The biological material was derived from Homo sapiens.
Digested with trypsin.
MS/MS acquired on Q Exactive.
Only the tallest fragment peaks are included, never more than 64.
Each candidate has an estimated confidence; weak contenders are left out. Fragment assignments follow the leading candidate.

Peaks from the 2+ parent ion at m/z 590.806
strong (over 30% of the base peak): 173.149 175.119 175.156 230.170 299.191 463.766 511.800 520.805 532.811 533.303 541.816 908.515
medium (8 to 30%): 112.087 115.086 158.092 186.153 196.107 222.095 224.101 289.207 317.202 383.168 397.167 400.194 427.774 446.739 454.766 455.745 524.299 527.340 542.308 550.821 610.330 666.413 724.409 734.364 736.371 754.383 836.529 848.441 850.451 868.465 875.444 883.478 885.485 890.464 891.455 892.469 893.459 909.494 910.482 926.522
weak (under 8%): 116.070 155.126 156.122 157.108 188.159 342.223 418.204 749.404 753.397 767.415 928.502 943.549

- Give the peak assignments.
  y1 +R (175.119); y3 +QD (418.204); b1 +[+229.1629]-S[+79.9663] (397.167); b5 (891.455); y1-H2O (157.108); y1-NH3 (158.092); y3-H2O (400.194); y6-NH3 (767.415); b6-H3PO4 (908.515); b6-H3PO4²⁺ (454.766); precursor-H3PO4²⁺ (541.816); internal PIRQD (610.330); imm(R-NH3) (112.087); whole tag (230.170)

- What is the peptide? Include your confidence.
  [+229.1629]-S[+79.9663]PIRQDR (98%)

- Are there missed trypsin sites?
  Number missed: 1, directly after R4.

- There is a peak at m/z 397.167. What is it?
  m/z 397.167 is due to b1, that is, the first residue (S), charge 1+.